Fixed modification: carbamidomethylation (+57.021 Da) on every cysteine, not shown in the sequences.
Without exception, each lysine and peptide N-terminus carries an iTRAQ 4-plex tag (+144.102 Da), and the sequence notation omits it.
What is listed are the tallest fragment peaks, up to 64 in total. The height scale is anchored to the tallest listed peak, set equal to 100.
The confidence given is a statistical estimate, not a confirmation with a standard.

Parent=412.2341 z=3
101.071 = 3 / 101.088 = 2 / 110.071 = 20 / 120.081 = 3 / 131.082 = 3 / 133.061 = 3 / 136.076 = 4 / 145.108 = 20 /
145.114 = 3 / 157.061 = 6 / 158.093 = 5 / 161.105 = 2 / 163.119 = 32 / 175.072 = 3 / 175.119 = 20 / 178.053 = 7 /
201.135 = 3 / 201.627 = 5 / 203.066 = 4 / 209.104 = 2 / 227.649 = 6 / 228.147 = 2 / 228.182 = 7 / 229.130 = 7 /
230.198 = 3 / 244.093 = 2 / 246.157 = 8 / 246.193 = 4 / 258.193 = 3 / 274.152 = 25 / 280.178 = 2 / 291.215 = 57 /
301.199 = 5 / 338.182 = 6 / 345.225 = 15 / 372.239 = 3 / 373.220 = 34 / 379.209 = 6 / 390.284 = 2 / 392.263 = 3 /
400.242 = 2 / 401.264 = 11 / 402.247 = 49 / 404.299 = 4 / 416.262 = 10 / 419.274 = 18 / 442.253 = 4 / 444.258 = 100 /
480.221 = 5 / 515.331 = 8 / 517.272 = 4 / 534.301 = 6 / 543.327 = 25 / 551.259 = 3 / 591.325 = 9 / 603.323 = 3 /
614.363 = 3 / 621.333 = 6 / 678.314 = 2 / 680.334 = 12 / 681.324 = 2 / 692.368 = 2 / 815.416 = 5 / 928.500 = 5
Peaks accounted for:
101.071: Q immonium
145.108: whole tag
175.072: SD-CO internal
201.627: y2-NH3++
203.066: SD internal
244.093: DQ internal
246.157: a1
274.152: b1
291.215: y1
345.225: a2
373.220: b2
401.264: y2-H2O
402.247: y2-NH3
416.262: a3
419.274: y2
444.258: b3
515.331: a4
517.272: y3-NH3
534.301: y3
543.327: b4
603.323: y4-H2O
614.363: b5
621.333: y4
692.368: y5
First choice: EVAVASDQK, probability 99%
Mods: only the fixed ones
Chemical formula: C47[13C]6H91N13[15N]2O18
Precursor error: -0.3 ppm
Explained intensity: 65%
Backbone bonds with an ion: 8 of 8
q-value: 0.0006
Source protein: Epididymal-specific lipocalin-8 (Lcn8, Q924P3)
Species: Mus musculus
Order not fixed by the main ion series: none

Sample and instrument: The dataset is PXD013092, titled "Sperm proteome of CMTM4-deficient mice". The sample was prepared from Mus musculus. The enzyme used for digestion was trypsin. Spectra from Q Exactive.